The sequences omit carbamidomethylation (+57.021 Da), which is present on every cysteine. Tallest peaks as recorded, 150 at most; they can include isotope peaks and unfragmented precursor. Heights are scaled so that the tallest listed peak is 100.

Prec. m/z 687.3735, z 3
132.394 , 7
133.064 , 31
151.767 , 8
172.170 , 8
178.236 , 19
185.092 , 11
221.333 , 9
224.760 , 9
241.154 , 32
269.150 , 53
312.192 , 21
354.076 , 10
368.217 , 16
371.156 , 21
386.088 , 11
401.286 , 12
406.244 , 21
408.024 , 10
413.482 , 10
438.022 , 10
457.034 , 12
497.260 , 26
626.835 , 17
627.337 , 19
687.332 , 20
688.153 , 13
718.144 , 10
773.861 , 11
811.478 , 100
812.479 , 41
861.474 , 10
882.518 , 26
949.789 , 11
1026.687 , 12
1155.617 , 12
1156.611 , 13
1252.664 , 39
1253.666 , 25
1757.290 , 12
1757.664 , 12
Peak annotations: 185.092 -> internal-PS | 241.154 -> a(2) | 269.150 -> b(2) | 312.192 -> internal-PLT | 368.217 -> b(3) | 371.156 -> internal-PSGE | 401.286 -> y(3) | 406.244 -> y(7)(2+) | 497.260 -> b(4) | 626.835 -> y(12)(2+) | 627.337 -> y(12)(2+) 13C | 811.478 -> y(7) | 812.479 -> y(7) 13C | 882.518 -> y(8) | 1155.617 -> y(11) | 1156.611 -> y(11) 13C | 1252.664 -> y(12) | 1253.666 -> y(12) 13C
Sequence: [+26.0157]-ELVEPLTPSGEAPNQALLR 40% / other 60%
Observed mass: 2059.099 Da

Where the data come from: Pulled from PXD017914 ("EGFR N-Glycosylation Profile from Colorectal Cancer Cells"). Species sampled: Homo sapiens. Conditions of this sample: material: EGFR immunoprecipitate from colorectal cancer cells (in-gel digest); extract: EGFR immunoprecipitation, ~170 kDa gel band. Proteins were cut into peptides with trypsin. How were the spectra acquired? On Orbitrap Fusion, using HCD.